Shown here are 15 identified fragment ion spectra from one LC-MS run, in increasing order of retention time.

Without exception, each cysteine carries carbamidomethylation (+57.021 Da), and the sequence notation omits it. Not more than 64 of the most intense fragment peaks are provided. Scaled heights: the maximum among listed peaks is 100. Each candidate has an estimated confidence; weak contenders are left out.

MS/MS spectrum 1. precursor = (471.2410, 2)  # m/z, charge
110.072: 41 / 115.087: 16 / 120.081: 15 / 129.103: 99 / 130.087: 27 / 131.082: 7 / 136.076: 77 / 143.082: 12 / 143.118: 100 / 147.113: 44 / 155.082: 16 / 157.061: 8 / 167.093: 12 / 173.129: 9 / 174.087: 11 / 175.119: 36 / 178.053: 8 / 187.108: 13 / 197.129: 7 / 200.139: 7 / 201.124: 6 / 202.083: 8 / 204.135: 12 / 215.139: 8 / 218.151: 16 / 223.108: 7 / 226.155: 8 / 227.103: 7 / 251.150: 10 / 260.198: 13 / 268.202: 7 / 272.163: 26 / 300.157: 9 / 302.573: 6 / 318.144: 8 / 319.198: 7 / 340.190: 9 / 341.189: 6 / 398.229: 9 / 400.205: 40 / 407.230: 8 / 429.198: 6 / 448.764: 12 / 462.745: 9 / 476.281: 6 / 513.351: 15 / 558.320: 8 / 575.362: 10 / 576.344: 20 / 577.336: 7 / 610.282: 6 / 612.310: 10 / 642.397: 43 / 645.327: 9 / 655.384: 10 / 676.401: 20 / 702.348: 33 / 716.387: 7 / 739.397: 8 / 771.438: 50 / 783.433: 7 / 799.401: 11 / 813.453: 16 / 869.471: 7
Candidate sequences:
1) AAPGYYTAK - 99%
Formula: C44H64N10O13
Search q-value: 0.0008
Annotation:
- 115.09: a2
- 129.10: y1-H2O
- 130.09: y1-NH3
- 136.08: imm Y
- 143.08: b2
- 147.11: y1
- 200.14: y2-H2O
- 201.12: y2-NH3
- 218.15: y2
- 318.14: PGY internal
- 319.20: y3
- 400.21: y7(2+)
- 645.33: y5
- 702.35: y6
- 799.40: y7

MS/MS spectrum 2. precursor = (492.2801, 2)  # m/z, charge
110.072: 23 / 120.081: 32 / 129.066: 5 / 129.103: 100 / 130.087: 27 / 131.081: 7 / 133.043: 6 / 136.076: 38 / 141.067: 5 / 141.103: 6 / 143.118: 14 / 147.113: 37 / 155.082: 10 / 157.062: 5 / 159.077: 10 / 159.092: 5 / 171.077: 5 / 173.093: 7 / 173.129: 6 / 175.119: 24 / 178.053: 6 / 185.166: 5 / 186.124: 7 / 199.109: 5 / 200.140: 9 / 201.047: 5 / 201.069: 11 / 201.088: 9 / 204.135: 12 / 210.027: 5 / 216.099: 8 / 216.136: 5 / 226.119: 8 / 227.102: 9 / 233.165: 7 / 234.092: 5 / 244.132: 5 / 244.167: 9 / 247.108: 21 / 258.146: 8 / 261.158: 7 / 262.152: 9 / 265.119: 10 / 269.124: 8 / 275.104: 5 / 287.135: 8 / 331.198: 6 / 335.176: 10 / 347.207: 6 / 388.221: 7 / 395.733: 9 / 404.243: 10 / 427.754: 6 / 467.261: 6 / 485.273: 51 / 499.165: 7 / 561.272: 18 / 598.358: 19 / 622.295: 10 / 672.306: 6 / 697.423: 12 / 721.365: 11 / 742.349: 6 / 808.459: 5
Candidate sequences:
1) ASQVLPGPSK - 99%
Formula: C43H74N12O14
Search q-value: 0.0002
Annotation:
- 129.10: y1-H2O
- 130.09: y1-NH3
- 131.08: a2
- 141.07: b2-H2O
- 147.11: y1
- 159.08: b2
- 216.14: y2-H2O
- 269.12: b3-H2O
- 287.14: b3
- 331.20: y3
- 388.22: y4
- 404.24: y8-H2O(2+)
- 467.26: y5-H2O
- 485.27: y5
- 598.36: y6
- 697.42: y7
- 808.46: y8-NH3

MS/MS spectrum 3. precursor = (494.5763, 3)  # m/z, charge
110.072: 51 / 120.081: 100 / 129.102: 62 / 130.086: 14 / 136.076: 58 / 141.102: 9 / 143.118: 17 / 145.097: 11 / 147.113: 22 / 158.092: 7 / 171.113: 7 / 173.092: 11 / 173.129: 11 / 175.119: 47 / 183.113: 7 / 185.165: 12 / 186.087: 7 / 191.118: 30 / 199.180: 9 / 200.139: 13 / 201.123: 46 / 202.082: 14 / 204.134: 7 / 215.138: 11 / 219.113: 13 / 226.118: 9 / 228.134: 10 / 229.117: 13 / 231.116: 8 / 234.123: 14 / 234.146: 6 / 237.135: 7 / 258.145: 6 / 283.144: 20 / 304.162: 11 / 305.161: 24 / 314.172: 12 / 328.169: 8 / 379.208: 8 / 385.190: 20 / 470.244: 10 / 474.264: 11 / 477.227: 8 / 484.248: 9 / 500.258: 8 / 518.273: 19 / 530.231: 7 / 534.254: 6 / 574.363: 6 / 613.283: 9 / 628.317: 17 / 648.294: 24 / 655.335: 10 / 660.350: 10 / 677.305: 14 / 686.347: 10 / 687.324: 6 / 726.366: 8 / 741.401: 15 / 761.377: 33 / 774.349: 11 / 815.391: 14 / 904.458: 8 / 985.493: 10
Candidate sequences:
1) AFANSSYLSQHTR - 90%
Formula: C64H96N20O21
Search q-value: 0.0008
Annotation:
- 110.07: imm H
- 120.08: imm F
- 136.08: imm Y
- 158.09: y1-NH3
- 175.12: y1
- 191.12: a2
- 219.11: b2
- 628.32: y5
- 741.40: y6
- 904.46: y7

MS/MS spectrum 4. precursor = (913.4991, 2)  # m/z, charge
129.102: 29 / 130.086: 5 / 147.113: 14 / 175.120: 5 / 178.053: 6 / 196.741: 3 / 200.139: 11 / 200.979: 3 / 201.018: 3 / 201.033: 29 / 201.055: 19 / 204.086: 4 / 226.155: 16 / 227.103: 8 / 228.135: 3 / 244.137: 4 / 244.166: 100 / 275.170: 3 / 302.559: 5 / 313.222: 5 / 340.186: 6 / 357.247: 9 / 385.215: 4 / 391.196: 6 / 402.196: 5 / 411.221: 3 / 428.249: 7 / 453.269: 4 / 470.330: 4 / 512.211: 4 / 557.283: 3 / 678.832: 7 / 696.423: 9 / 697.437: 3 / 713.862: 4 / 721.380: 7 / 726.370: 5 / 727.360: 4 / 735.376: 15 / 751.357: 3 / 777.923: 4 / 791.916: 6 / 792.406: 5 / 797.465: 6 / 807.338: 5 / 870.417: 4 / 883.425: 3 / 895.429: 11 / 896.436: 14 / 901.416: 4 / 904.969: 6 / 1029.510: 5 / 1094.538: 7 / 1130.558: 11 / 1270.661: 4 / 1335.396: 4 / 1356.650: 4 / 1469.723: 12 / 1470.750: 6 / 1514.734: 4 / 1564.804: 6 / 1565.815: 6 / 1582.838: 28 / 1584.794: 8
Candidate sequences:
1) AKIDEETNKTPEIIPK - 99%
Formula: C80H136N20O28
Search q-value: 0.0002
Annotation:
- 129.10: y1-H2O
- 130.09: y1-NH3
- 147.11: y1
- 200.14: b2
- 226.16: y2-H2O
- 227.10: PE internal
- 244.17: y2
- 313.22: b3
- 340.19: PEI internal
- 357.25: y3
- 411.22: b4-NH3
- 428.25: b4
- 453.27: PEII internal
- 470.33: y4
- 557.28: b5
- 678.83: b12(2+)
- 696.42: y6
- 726.37: b13-H2O(2+)
- 735.38: b13(2+)
- 791.92: b14(2+)
- 797.47: y7
- 883.43: b8-H2O
- 901.42: b8
- 904.97: parent-NH3(2+)
- 1029.51: b9
- 1130.56: b10
- 1356.65: b12
- 1469.72: b13
- 1564.80: b14-H2O
- 1565.82: b14-NH3
- 1582.84: b14

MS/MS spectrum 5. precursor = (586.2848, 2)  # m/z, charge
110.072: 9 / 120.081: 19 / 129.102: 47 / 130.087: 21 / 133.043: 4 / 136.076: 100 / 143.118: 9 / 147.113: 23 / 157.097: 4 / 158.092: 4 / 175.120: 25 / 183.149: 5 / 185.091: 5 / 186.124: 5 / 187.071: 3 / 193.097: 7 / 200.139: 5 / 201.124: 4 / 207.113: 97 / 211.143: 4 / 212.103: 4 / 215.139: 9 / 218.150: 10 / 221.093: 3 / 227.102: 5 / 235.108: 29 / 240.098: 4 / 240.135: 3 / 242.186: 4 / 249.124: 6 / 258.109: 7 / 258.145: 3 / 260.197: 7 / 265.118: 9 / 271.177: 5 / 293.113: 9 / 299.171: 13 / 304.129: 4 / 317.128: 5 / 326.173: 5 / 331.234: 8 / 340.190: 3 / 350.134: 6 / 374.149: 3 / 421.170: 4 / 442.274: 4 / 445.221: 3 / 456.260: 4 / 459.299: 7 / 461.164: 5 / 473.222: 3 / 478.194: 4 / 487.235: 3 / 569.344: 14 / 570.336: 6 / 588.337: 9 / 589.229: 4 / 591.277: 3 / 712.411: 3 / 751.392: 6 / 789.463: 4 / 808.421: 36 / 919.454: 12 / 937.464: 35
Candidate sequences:
1) AYEGYEQLAK - 99%
Formula: C53H78N12O18
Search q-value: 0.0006
Annotation:
- 129.10: y1-H2O
- 130.09: y1-NH3
- 136.08: imm Y
- 147.11: y1
- 187.07: EG internal
- 193.10: GY-CO internal
- 200.14: y2-H2O
- 201.12: y2-NH3
- 207.11: a2
- 218.15: y2
- 221.09: GY internal
- 235.11: b2
- 240.10: EQ-H2O internal
- 258.11: EQ internal
- 265.12: YE-CO internal
- 293.11: YE internal
- 331.23: y3
- 350.13: YEG internal
- 421.17: b4
- 478.19: GYEQ internal
- 588.34: y5
- 751.39: y6
- 808.42: y7
- 919.45: y8-H2O
- 937.46: y8

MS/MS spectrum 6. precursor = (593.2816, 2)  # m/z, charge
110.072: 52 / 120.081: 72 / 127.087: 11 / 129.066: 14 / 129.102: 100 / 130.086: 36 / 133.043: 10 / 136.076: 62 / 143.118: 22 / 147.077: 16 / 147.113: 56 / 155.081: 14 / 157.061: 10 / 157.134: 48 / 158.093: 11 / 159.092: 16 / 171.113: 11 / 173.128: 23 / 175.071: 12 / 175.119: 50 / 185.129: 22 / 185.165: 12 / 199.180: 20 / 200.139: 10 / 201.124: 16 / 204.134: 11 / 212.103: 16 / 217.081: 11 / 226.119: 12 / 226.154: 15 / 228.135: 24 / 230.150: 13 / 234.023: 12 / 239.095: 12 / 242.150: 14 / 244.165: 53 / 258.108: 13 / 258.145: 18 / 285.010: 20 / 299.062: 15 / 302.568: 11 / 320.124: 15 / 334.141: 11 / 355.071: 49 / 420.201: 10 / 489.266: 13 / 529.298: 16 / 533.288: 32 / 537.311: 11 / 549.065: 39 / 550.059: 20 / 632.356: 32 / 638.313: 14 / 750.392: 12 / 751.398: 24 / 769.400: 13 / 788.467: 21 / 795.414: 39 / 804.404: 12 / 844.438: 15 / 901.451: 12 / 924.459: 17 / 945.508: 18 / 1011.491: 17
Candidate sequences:
1) SSSEYVLNMR - 99%
Formula: C49H80N14O18S
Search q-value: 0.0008
Annotation:
- 136.08: imm Y
- 147.08: a2
- 157.06: b2-H2O
- 158.09: y1-NH3
- 175.07: b2
- 175.12: y1
- 420.20: y3
- 533.29: y4
- 632.36: y5
- 795.41: y6
- 924.46: y7
- 1011.49: y8

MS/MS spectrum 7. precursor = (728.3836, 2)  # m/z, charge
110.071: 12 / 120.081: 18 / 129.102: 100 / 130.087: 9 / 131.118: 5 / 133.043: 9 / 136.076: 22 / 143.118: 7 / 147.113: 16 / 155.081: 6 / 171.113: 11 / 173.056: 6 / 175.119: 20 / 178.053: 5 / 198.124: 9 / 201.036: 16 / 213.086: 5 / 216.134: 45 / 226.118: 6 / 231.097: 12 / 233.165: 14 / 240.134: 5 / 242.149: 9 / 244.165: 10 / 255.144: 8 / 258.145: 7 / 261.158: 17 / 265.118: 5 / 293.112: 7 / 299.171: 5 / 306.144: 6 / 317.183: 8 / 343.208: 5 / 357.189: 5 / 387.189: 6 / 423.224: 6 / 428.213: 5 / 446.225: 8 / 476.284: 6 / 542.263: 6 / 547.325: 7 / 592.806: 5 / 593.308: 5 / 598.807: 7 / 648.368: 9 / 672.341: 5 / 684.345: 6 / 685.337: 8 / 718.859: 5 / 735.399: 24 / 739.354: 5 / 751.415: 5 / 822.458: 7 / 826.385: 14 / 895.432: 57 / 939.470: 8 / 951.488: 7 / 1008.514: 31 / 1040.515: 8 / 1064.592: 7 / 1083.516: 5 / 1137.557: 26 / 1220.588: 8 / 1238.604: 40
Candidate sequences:
1) EYVLEAASLHPAR - 90%
Formula: C65H102N18O20
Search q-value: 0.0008
Annotation:
- 110.07: imm H
- 136.08: imm Y
- 175.12: y1
- 265.12: a2
- 293.11: b2
- 343.21: y3
- 751.42: y7
- 822.46: y8
- 951.49: y9
- 1064.59: y10
Another precursor seems to contribute: AGAGSATLSMAYAGAR [z=2] - y7 739.35, y8 826.39, y9 939.47, y10 1040.52

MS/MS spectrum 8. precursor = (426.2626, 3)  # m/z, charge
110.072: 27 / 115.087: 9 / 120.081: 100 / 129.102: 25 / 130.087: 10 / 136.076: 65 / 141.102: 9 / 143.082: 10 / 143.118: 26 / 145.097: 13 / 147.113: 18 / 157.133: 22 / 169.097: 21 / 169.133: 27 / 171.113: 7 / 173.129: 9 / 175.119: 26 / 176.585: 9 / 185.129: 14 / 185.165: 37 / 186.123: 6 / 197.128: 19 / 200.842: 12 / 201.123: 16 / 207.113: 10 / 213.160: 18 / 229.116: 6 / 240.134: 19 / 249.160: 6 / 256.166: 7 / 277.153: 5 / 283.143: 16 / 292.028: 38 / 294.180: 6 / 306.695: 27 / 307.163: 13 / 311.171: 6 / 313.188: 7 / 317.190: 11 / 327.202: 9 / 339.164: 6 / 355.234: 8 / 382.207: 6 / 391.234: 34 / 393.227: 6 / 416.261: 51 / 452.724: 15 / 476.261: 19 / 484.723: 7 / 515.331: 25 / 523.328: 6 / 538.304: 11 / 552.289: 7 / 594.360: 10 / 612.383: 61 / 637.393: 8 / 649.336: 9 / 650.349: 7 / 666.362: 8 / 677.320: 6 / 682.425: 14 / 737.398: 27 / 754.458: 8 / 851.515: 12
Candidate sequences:
1) VLAAAPAAPVVAAR - 99%
Formula: C58H101N17O15
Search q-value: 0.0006
Annotation:
- 175.12: y1
- 185.17: a2
- 213.16: b2
- 240.13: AAP internal
- 256.17: LAA internal
- 306.70: y6(2+)
- 311.17: AAAP internal
- 317.19: y3
- 327.20: LAAA internal
- 355.23: b4
- 416.26: y4
- 515.33: y5
- 523.33: b6
- 594.36: b7
- 612.38: y6
- 754.46: y8
- 851.52: y9

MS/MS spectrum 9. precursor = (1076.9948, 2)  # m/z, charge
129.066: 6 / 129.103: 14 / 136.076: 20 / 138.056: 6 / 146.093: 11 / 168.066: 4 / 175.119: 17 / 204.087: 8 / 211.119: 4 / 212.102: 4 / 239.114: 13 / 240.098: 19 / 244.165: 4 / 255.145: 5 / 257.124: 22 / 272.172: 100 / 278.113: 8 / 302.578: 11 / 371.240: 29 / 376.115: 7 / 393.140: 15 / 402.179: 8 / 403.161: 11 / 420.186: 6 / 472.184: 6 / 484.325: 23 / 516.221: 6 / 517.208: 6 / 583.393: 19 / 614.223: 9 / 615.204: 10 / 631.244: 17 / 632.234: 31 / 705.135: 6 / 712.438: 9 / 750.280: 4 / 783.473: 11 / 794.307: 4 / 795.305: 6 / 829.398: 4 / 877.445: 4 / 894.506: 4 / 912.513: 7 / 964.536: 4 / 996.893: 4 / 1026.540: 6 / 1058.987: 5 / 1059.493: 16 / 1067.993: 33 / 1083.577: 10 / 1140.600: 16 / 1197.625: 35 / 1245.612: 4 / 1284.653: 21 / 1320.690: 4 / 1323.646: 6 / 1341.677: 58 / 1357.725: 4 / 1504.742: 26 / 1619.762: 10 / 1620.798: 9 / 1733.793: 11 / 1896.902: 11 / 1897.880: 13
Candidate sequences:
1) QQYNDYGSGGGNEAEVLVPR - 99%
Formula: C91H137N27O34
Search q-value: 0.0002
Annotation:
- 136.08: imm Y
- 175.12: y1
- 239.11: b2-H2O
- 240.10: b2-NH3
- 255.15: y2-NH3
- 257.12: b2
- 272.17: y2
- 278.11: YN internal
- 371.24: y3
- 393.14: YND internal
- 402.18: b3-H2O
- 403.16: b3-NH3
- 420.19: b3
- 484.33: y4
- 516.22: b4-H2O
- 517.21: b4-NH3
- 583.39: y5
- 631.24: b5-H2O
- 632.23: b5-NH3
- 712.44: y6
- 783.47: y7
- 794.31: b6-H2O
- 894.51: y8-H2O
- 912.51: y8
- 1067.99: parent-H2O(2+)
- 1083.58: y10
- 1140.60: y11
- 1197.63: y12
- 1284.65: y13
- 1341.68: y14
- 1504.74: y15
- 1619.76: y16
- 1733.79: y17

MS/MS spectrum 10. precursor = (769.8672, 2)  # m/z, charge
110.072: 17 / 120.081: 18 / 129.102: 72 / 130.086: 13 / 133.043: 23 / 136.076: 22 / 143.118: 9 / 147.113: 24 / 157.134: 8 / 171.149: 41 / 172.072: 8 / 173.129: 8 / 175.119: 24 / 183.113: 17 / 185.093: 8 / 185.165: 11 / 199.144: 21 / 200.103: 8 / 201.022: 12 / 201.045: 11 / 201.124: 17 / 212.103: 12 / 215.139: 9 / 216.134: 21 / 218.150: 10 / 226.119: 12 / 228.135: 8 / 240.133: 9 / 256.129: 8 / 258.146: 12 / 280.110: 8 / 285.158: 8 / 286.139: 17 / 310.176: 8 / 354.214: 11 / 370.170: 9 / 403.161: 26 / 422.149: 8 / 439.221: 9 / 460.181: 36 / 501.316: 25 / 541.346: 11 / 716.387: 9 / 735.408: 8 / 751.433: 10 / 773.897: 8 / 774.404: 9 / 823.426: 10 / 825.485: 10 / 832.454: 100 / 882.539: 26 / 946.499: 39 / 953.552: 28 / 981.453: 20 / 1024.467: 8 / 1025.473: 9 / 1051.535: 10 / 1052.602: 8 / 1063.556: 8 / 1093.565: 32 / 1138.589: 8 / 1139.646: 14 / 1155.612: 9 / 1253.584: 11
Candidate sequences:
1) DGLCFNPSTTAVTR - 90%
Formula: C64H103N19O23S
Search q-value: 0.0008
Annotation:
- 120.08: imm F
- 133.04: imm C(cam)
- 175.12: y1
- 258.15: a3
- 286.14: b3
- 422.15: CFN internal
- 735.41: y7
- 832.45: y8
- 946.50: y9
- 1093.57: y10
- 1253.58: y11

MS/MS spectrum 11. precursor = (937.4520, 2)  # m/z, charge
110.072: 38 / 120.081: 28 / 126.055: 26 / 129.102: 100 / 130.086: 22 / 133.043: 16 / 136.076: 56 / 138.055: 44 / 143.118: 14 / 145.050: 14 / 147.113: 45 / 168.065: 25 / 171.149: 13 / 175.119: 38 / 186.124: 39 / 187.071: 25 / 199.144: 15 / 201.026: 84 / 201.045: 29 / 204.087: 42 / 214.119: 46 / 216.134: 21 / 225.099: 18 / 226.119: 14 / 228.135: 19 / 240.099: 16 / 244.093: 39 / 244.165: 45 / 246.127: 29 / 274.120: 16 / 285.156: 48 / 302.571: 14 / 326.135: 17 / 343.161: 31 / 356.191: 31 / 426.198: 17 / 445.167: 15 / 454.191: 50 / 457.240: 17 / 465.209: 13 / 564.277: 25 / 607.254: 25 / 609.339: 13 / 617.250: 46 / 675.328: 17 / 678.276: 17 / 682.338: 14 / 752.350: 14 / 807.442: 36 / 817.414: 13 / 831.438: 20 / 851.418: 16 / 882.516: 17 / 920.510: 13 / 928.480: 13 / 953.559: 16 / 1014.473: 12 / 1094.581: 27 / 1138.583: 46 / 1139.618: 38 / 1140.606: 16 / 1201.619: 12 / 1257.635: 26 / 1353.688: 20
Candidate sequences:
1) [Gln->pyro-Glu]-QVDQYYSSLPTHEVPK - 99%
Formula: C85H124N20O28
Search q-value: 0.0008
Annotation:
- 110.07: imm H
- 129.10: y1-H2O
- 130.09: y1-NH3
- 136.08: imm Y
- 147.11: y1
- 244.17: y2
- 326.14: b3
- 343.16: VDQ internal
- 426.20: a4
- 454.19: b4
- 465.21: PTHE internal
- 564.28: PTHEV internal
- 609.34: y5
- 617.25: b5
- 807.44: y7
- 920.51: y8
- 1094.58: y10
- 1257.64: y11

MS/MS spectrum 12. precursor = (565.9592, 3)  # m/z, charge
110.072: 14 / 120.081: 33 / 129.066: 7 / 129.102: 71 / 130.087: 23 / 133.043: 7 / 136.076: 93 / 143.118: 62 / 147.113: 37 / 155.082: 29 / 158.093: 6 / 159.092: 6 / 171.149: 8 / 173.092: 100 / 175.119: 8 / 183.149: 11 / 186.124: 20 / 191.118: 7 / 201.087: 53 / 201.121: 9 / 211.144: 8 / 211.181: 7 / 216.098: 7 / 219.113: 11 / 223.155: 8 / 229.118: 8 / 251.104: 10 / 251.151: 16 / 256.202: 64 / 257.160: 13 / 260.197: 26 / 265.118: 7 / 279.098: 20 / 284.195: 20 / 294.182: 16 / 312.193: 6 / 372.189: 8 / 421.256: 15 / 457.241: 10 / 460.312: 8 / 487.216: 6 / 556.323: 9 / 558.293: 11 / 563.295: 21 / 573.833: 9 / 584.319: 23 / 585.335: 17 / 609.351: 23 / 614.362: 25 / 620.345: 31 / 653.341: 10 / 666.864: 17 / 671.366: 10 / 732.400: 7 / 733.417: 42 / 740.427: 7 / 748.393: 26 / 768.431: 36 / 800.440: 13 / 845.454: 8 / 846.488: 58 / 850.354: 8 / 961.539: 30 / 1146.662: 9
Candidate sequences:
1) AEYDAGKDILCTVLK - 99%
Formula: C74H122N18O25S
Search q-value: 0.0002
Annotation:
- 129.10: y1-H2O
- 130.09: y1-NH3
- 133.04: imm C(cam)
- 136.08: imm Y
- 147.11: y1
- 173.09: a2
- 201.09: b2
- 257.16: AGK internal
- 260.20: y2
- 372.19: DAGK internal
- 460.31: y4
- 573.83: y10(2+)
- 609.35: y11(2+)
- 620.35: y5
- 666.86: y12(2+)
- 733.42: y6
- 748.39: y13(2+)
- 850.35: b8
- 961.54: y8
- 1146.66: y10

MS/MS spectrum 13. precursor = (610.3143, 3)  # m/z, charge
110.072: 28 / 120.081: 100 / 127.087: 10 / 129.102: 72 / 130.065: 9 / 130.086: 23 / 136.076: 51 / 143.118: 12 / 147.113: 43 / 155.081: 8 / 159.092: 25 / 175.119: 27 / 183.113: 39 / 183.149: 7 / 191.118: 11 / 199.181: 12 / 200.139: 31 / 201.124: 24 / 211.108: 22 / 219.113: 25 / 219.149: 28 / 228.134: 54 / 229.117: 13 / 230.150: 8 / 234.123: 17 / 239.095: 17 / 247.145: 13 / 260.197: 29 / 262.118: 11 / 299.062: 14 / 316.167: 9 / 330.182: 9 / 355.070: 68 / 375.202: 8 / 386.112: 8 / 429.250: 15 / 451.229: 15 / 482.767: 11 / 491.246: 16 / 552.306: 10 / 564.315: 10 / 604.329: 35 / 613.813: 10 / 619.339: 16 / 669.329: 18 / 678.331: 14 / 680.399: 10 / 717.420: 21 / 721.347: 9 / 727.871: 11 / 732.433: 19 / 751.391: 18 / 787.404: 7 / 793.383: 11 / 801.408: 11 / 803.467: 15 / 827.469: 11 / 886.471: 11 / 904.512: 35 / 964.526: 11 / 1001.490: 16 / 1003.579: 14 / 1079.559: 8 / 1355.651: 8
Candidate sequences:
1) LNFVEFDHFKYELK - 99%
Formula: C89H125N19O23
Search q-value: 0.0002
Annotation:
- 110.07: imm H
- 120.08: imm F
- 129.10: y1-H2O
- 130.09: y1-NH3
- 136.08: imm Y
- 147.11: y1
- 200.14: a2
- 201.12: VE-CO internal
- 211.11: b2-NH3
- 219.15: FV-CO internal
- 228.13: b2
- 229.12: VE internal
- 234.12: NF-CO internal
- 247.15: FV internal
- 260.20: y2
- 262.12: NF internal
- 375.20: b3
- 482.77: y7(2+)
- 552.31: y4
- 613.81: y9(2+)
- 669.33: y10-H2O(2+)
- 678.33: y10(2+)
- 680.40: y5
- 727.87: y11(2+)
- 801.41: y12(2+)
- 827.47: y6
- 964.53: y7
- 1079.56: y8
- 1355.65: y10

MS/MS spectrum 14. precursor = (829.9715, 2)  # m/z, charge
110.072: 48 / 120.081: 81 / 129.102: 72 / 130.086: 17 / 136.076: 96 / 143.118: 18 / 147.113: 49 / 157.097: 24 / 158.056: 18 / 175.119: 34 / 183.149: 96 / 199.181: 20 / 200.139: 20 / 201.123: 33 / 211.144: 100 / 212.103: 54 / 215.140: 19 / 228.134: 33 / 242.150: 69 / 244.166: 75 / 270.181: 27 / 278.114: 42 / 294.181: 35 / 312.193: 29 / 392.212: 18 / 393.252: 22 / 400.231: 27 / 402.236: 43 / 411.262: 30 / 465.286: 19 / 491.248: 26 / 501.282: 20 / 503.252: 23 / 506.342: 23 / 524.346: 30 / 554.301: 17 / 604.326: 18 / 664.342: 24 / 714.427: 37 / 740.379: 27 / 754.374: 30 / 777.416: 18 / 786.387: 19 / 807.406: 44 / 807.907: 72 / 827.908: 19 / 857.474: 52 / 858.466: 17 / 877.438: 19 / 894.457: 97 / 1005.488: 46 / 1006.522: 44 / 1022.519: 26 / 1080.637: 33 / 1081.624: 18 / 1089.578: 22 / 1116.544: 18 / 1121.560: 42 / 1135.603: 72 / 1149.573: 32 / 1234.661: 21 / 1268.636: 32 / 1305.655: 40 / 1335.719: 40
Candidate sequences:
1) IPITVIQPYEIASSK - 99%
Formula: C77H127N17O23
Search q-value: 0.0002
Annotation:
- 129.10: y1-H2O
- 130.09: y1-NH3
- 136.08: imm Y
- 147.11: y1
- 183.15: a2
- 211.14: b2
- 294.18: PIT-H2O internal
- 312.19: PIT internal
- 392.21: y4
- 411.26: PITV internal
- 503.25: y9-NH3(2+)
- 506.34: b5-H2O
- 524.35: b5
- 877.44: y8-NH3
- 894.46: y8
- 1005.49: y9-NH3
- 1022.52: y9
- 1135.60: y10
- 1234.66: y11
- 1335.72: y12

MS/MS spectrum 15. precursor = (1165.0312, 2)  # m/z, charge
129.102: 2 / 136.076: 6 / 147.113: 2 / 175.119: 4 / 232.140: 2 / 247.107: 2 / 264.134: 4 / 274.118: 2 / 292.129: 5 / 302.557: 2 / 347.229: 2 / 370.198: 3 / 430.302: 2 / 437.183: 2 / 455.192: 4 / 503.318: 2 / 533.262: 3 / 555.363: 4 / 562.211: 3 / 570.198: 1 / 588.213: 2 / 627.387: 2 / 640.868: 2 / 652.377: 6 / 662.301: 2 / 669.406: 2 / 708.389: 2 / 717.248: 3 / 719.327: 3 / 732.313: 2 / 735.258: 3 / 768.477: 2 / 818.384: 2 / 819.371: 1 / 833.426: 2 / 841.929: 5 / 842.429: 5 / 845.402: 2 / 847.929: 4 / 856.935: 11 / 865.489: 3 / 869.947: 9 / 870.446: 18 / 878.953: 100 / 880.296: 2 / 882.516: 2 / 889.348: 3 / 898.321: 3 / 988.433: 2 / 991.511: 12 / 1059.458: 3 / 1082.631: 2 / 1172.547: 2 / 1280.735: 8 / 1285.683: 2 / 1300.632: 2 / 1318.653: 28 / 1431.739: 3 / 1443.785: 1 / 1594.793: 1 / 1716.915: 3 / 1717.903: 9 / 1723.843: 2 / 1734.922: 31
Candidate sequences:
1) DGSCSVEYIPTEPGEYDVAIK - 90%
Formula: C101H153N23O38S
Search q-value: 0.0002
Annotation:
- 129.10: y1-H2O
- 136.08: imm Y
- 147.11: y1
- 430.30: y4
- 588.21: b6-H2O
- 708.39: y6
- 717.25: b7-H2O
- 735.26: b7
- 898.32: b8
- 991.51: y9
- 1300.63: y12-H2O
- 1318.65: y12
- 1431.74: y13
- 1594.79: y14
- 1723.84: y15

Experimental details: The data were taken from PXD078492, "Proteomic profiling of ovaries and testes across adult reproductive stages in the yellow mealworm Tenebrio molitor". Material from Tenebrio molitor was analysed. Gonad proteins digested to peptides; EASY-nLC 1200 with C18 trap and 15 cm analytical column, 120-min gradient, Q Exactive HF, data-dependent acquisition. Sample conditions: material: ovary; time: 1 days post-eclosion. Digestion was done with trypsin. The measurements used Q Exactive HF as the mass spectrometer and HCD for fragmentation.